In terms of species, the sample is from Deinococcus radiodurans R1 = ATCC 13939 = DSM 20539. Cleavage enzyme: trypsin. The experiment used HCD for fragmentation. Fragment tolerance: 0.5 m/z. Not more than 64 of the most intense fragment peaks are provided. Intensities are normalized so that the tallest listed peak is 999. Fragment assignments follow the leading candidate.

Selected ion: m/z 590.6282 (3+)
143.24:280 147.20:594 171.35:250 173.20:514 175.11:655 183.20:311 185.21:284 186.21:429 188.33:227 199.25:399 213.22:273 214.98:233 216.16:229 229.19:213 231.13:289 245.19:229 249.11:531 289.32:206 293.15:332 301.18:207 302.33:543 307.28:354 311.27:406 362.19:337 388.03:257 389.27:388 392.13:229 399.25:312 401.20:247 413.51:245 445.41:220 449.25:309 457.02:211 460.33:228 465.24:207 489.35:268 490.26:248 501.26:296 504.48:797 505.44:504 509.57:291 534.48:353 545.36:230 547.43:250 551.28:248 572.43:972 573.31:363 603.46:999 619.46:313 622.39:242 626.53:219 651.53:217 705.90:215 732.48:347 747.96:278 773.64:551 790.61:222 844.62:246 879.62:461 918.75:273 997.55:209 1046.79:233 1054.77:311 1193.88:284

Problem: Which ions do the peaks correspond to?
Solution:
ion	m/z
y1	175.11
a2	249.11
b5++	289.32
y5++	302.33
y3	389.27
b3	392.13
b4	449.25
y4	504.48
y5	603.46
y7	773.64
y8	844.62
b9	997.55
y10	1046.79
b10	1054.77
y11	1193.88

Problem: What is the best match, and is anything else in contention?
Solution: FEDGKFSDAGLVDTIR
Chance of being right: 99%
Runners-up: none in contention

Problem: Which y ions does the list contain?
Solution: y1, y3, y4, y5, y7, y8, y10 and y11.

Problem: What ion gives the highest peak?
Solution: The ion y5 gives the peak at m/z 603.46; it corresponds to the last 5 residues (VDTIR), charge 1+.

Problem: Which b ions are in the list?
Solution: b3, b4, b5, b9 and b10.

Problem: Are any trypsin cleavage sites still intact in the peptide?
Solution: n = 1; after K5.